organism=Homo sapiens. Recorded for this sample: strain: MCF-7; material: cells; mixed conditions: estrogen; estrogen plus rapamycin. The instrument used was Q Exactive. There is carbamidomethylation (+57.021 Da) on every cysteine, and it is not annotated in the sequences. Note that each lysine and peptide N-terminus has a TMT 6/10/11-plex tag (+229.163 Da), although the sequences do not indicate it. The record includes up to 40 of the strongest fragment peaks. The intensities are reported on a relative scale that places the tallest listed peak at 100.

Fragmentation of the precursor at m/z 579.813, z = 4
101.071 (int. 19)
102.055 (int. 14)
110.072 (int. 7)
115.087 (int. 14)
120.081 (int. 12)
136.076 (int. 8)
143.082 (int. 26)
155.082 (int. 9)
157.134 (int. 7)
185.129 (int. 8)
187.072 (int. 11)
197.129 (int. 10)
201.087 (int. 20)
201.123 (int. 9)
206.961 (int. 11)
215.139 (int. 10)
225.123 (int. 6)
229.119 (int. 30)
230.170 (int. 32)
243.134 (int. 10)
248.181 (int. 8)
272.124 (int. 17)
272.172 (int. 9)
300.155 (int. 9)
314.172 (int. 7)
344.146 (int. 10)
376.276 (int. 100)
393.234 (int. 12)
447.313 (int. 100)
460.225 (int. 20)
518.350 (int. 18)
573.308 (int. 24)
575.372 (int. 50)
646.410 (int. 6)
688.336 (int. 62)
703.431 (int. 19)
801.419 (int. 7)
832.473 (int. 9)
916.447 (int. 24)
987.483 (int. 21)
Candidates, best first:
1. DDIDLDALAAEIEGAGAAK [secure, 99%]
Mods: only the fixed ones; Monoisotopic mass: 2315.2262 Da; Explained intensity: 87%; Backbone bonds with an ion: 13 of 18; Neutral mass: 2315.223 Da; Order not shown by the fragments: D1-D2, L8-I12
Annotated peaks: 102.055 is imm. E, 115.087 is internal-AA-28, 143.082 is internal-AA, 157.134 is internal-AL-28, 185.129 is internal-AL, 187.072 is internal-DA, 201.087 is internal-AE, 201.123 is internal-DI-28, 215.139 is internal-EI-28, 225.123 is internal-EI-18, 229.119 is internal-DI, 230.170 is cleaved tag, 243.134 is internal-EI, 272.124 is internal-AAE, 300.155 is internal-LDA, 314.172 is internal-AEI, 344.146 is internal-DID, 376.276 is y1, 447.313 is y2, 460.225 is b2, 518.350 is y3, 573.308 is b3, 575.372 is y4, 646.410 is y5, 688.336 is b4, 703.431 is y6, 801.419 is b5, 832.473 is y7, 916.447 is b6, 987.483 is b7